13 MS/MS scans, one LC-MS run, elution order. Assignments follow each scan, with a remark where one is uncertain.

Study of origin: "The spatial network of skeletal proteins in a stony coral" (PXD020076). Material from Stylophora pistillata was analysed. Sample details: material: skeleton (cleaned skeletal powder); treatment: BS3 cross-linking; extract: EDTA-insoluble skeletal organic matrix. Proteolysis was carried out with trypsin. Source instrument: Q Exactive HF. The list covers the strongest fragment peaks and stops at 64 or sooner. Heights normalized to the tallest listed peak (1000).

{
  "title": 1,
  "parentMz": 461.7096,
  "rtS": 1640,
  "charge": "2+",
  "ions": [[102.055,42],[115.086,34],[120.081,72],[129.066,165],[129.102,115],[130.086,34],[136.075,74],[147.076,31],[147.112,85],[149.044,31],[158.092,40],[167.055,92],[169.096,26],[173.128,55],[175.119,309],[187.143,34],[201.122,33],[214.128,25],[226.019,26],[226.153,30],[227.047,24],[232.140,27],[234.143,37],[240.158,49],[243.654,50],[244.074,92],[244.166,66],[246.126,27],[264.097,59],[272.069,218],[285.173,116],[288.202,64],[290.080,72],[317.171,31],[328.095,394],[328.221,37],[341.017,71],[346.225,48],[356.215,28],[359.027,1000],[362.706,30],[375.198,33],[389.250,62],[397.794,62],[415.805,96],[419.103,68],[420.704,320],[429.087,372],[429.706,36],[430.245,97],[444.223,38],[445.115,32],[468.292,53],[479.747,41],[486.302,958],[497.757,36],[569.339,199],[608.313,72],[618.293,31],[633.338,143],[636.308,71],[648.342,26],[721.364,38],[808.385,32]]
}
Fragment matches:
175.119 y(1) +R
288.202 y(2) +I
389.250 y(3) +T
486.302 y(4) +P
243.654 y(4) 2+
633.338 y(5) +M(+15.99)
317.171 y(5) 2+
290.080 b(2) +EC(+57.02)
158.092 y(1)-NH3
468.292 y(4)-H2O
569.339 y(5)-CH4SO
285.173 y(5)-CH4SO 2+
272.069 b(2)-H2O
419.103 b(3)-H2O
102.055 a(1)
Top candidate: EC(+57.02)M(+15.99)PTIR
Conf.: 90%

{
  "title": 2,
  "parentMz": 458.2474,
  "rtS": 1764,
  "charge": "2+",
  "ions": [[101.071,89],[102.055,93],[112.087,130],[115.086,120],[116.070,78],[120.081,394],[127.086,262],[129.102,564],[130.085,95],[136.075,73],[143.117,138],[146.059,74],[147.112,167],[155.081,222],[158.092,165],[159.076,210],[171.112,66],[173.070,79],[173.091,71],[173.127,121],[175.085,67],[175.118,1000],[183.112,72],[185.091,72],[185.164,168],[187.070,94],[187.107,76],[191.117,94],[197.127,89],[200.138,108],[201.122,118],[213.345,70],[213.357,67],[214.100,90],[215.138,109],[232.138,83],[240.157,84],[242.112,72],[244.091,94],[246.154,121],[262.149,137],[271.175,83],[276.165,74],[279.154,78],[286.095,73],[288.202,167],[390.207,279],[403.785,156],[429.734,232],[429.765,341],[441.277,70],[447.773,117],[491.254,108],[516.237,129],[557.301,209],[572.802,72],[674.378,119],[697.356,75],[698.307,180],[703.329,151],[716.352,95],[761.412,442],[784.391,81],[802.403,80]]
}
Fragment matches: -
Top candidate: no peptide assigned

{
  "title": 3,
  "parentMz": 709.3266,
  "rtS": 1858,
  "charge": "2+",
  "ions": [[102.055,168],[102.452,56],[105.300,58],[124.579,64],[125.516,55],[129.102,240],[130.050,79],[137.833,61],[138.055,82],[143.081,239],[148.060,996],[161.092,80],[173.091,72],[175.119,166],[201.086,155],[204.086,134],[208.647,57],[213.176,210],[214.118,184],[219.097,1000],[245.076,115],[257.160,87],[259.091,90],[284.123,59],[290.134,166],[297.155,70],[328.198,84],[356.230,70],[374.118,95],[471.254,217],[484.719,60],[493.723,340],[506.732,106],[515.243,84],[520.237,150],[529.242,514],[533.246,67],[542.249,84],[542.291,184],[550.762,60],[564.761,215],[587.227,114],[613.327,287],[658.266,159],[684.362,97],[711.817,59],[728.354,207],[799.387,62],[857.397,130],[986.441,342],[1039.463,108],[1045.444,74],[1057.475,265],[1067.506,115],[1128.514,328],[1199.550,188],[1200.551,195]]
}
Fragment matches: -
Top candidate: unidentified

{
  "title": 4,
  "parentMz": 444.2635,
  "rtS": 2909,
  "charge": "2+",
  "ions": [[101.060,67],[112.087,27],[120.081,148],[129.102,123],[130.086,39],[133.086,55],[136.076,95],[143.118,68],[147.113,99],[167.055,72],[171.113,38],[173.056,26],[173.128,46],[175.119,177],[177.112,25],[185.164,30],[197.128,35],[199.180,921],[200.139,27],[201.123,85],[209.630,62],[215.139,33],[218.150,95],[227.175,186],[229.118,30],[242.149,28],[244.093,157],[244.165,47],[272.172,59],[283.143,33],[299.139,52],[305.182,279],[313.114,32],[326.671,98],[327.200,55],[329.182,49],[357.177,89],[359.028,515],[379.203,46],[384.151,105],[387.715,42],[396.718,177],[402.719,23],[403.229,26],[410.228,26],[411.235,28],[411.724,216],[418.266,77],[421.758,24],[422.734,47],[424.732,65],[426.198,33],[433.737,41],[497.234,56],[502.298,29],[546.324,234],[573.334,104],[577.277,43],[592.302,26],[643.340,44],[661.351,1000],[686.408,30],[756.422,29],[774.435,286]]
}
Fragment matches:
147.113 y(1) +K
218.150 y(2) +A
305.182 y(3) +S
418.266 y(4) +I
546.324 y(6) +GA
661.351 y(7) +D
774.435 y(8) +L
227.175 b(2) +LL
129.102 y(1)-H2O
130.086 y(1)-NH3
200.139 y(2)-H2O
201.123 y(2)-NH3
643.340 y(7)-H2O
756.422 y(8)-H2O
199.180 a(2)
173.056 int DG
229.118 int LD
242.149 int GAI
244.093 int DGA
329.182 int GAIS
357.177 int LDGA
Top candidate: LLDGAISAK
Conf.: 99%

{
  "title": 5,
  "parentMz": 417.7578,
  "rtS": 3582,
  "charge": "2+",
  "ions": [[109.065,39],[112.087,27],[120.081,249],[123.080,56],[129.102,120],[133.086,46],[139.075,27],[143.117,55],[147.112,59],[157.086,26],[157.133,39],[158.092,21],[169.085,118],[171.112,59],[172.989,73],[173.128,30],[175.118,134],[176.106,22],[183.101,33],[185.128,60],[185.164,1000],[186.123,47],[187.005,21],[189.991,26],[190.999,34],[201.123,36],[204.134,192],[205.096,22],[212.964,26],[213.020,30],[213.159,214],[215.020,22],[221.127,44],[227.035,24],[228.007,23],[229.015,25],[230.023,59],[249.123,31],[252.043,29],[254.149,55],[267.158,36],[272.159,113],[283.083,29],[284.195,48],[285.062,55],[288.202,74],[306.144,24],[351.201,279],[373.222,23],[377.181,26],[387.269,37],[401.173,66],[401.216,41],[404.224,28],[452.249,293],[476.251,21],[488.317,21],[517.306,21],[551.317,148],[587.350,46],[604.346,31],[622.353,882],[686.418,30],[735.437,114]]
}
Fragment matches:
147.112 y(1) +K
204.134 y(2) +G
351.201 y(3) +F
452.249 y(4) +T
551.317 y(5) +V
622.353 y(6) +A
735.437 y(7) +I
213.159 b(2) +VI
284.195 b(3) +A
129.102 y(1)-H2O
186.123 y(2)-H2O
267.158 y(5)-H2O 2+
604.346 y(6)-H2O
185.164 a(2)
143.117 int AV-CO
157.133 int IA-CO
171.112 int AV
173.128 int VT-CO
185.128 int IA
201.123 int VT
205.096 int FG
221.127 int TF-CO
249.123 int TF
254.149 int AVT-H2O
272.159 int AVT
306.144 int TFG
120.081 imm. F
Top candidate: VIAVTFGK
Conf.: 98%

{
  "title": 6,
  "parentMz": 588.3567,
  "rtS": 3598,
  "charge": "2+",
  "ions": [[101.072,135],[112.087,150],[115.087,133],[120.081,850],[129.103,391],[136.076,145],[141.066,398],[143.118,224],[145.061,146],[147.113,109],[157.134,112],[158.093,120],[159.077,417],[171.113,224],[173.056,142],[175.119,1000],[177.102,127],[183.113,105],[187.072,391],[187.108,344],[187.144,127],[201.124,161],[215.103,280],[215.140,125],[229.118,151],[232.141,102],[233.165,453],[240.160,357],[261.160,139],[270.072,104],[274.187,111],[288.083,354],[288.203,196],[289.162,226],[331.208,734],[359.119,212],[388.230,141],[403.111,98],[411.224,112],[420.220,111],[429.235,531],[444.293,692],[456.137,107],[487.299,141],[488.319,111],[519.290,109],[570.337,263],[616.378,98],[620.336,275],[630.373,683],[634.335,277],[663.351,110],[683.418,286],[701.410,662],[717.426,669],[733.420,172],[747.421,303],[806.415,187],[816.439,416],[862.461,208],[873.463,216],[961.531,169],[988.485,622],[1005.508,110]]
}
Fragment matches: -
Top candidate: no confident match

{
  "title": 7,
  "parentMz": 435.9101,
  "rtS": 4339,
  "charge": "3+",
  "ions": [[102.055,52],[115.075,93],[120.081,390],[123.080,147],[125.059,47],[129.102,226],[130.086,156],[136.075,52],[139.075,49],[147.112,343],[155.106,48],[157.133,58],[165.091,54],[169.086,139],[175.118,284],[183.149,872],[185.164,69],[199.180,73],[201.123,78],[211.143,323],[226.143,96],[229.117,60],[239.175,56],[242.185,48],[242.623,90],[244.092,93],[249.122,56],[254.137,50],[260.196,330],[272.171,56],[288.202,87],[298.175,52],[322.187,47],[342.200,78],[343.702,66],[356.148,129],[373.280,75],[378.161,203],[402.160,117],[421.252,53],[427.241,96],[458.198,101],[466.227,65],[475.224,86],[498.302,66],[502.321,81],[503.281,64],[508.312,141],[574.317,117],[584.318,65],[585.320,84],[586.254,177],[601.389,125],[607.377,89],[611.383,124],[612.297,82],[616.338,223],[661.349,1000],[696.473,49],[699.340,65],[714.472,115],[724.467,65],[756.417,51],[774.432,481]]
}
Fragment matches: -
Top candidate: no reliable match

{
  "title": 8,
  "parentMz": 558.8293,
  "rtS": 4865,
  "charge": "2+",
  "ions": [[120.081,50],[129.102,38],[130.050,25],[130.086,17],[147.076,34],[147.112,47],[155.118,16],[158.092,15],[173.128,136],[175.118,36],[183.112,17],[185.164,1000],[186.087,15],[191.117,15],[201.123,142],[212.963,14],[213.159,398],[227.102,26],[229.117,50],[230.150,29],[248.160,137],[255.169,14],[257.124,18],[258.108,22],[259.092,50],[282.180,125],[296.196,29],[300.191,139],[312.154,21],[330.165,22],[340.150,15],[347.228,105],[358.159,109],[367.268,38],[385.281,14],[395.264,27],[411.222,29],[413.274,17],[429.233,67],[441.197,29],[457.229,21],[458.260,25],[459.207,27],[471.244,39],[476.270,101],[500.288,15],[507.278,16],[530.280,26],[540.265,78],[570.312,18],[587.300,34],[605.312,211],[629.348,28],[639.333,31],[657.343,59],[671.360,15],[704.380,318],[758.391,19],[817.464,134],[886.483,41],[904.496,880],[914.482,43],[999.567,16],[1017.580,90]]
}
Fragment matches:
147.112 y(1) +K
248.160 y(2) +T
476.270 y(4) +DL
704.380 y(6) +DI
817.464 y(7) +L
904.496 y(8) +S
1017.580 y(9) +L
213.159 b(2) +VL
300.191 b(3) +S
413.274 b(4) +L
129.102 y(1)-H2O
130.086 y(1)-NH3
230.150 y(2)-H2O
458.260 y(4)-H2O
886.483 y(8)-H2O
999.567 y(9)-H2O
500.288 y(9)-H2O 2+
282.180 b(3)-H2O
395.264 b(4)-H2O
185.164 a(2)
385.281 a(4)
173.128 int LS-CO
183.112 int LS-H2O
201.123 int LS
229.117 int LD
312.154 int DLT-H2O
330.165 int DLT
429.233 int LSLD
457.229 int LDID
Top candidate: VLSLDIDLTK
Conf.: 98%

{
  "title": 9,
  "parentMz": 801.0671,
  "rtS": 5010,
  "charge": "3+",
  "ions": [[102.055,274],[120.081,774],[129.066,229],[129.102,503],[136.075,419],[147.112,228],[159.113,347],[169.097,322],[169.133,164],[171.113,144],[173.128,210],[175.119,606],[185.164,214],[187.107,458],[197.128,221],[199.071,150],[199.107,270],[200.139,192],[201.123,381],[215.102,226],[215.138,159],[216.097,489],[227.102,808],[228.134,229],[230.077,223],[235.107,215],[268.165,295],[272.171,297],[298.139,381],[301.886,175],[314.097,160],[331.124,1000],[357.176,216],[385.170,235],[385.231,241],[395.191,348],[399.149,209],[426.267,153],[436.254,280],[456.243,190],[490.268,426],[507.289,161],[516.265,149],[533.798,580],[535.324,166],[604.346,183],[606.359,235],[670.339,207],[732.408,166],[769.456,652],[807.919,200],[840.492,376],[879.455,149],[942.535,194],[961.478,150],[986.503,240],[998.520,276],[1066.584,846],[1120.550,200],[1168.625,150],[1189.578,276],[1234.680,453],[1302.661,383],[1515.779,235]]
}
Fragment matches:
147.112 y(1) +K
490.268 y(4) +PVM(+15.99)
732.408 y(6) +NK
961.478 y(8) +ND
1189.578 y(10) +DI
1302.661 y(11) +I
1515.779 y(13) +NV
879.455 y(15) 2+ +EI
986.503 y(17) 2+ +DV
216.097 b(2) +TN
331.124 b(3) +D
129.102 y(1)-H2O
426.267 y(4)-CH4SO
199.071 b(2)-NH3
314.097 b(3)-NH3
357.176 int EIN
456.243 int VEIN
102.055 imm. E
Top candidate: TNDVDVEINVIDINDNKPVM(+15.99)K
Conf.: 99%

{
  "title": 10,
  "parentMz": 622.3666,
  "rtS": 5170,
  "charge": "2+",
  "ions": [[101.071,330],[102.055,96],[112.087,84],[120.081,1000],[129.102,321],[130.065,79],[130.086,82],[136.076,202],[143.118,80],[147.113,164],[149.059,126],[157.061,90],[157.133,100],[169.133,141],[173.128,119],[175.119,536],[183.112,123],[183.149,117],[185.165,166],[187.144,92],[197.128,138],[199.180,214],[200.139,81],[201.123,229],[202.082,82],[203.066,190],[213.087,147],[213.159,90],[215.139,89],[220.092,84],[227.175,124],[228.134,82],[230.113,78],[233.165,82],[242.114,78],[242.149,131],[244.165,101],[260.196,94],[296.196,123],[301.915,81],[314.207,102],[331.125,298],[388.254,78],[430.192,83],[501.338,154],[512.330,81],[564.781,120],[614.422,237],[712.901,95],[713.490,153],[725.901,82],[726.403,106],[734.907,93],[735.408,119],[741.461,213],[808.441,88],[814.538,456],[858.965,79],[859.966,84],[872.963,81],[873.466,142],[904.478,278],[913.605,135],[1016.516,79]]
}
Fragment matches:
147.113 y(1) +K
260.196 y(2) +I
388.254 y(3) +Q
501.338 y(4) +L
614.422 y(5) +I
713.490 y(6) +V
814.538 y(7) +T
913.605 y(8) +V
203.066 b(2) +SD
331.125 b(3) +Q
430.192 b(4) +V
129.102 y(1)-H2O
130.086 y(1)-NH3
512.330 y(9)-H2O 2+
296.196 int TVI-H2O
314.207 int TVI
101.071 imm. Q
Top candidate: SDQVTVILQIK
Conf.: 99%

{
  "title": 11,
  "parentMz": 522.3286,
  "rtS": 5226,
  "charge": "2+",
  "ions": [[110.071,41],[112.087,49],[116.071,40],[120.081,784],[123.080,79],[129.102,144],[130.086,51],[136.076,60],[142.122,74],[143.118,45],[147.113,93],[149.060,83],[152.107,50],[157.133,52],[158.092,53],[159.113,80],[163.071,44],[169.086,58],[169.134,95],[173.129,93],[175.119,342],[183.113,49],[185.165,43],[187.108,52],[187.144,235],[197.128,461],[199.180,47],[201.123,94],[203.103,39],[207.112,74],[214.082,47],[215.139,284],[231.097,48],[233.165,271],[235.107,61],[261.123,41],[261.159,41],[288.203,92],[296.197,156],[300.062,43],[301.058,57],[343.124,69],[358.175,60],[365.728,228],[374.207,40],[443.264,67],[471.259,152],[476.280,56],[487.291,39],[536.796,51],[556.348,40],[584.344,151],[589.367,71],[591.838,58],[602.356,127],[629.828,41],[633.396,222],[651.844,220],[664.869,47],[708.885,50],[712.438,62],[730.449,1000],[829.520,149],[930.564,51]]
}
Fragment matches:
147.113 y(1) +K
633.396 y(5)
730.449 y(6) +P
365.728 y(6) 2+
829.520 y(7) +V
930.564 y(8) +T
215.139 b(2) +LT
129.102 y(1)-H2O
130.086 y(1)-NH3
197.128 b(2)-H2O
296.197 b(3)-H2O
187.144 a(2)
358.175 int PPY
374.207 int PYI
471.259 int PPYI
487.291 int PYIL
584.344 int PPYIL
136.076 imm. Y
Top candidate: LTVPPYILK
Conf.: 90%

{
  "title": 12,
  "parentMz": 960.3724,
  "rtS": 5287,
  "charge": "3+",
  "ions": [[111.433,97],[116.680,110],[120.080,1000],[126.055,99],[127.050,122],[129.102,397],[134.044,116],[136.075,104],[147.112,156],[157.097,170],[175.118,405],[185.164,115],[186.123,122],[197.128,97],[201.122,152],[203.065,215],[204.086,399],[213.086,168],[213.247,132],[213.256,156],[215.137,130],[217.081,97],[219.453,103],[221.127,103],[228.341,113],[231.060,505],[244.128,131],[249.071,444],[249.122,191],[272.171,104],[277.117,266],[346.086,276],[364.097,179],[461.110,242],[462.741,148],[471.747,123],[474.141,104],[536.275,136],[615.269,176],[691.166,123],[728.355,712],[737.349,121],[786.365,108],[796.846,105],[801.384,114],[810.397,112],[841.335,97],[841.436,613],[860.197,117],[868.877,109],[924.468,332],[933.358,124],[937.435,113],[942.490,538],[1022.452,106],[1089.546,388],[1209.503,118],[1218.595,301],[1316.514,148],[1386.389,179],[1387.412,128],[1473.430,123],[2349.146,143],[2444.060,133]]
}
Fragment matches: -
Top candidate: not identified

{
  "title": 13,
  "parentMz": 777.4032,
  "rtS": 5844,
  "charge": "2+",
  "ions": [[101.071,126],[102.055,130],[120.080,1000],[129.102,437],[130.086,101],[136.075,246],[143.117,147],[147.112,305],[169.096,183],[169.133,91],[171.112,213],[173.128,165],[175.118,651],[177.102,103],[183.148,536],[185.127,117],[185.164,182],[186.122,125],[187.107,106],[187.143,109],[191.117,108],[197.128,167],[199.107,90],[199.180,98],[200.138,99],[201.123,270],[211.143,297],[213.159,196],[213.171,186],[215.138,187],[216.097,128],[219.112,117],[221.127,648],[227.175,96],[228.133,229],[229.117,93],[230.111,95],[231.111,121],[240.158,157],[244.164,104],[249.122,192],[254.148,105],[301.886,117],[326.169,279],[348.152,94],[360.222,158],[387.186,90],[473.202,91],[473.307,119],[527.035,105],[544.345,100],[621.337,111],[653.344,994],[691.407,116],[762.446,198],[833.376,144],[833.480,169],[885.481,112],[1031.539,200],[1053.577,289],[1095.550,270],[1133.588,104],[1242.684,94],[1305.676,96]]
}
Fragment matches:
147.112 y(1) +K
360.222 y(3) +NV
473.307 y(4) +I
544.345 y(5) +A
691.407 y(6) +F
762.446 y(7) +A
833.480 y(8) +A
1095.550 y(10) +DM(+15.99)
1305.676 y(12) +PL
653.344 y(12) 2+
249.122 b(2) +TF
129.102 y(1)-H2O
130.086 y(1)-NH3
1031.539 y(10)-CH4SO
231.111 b(2)-H2O
221.127 a(2)
326.169 int PLD
473.202 int PLDM(+15.99)
120.080 imm. F
Top candidate: TFPLDM(+15.99)AAFAINVK
Conf.: 99%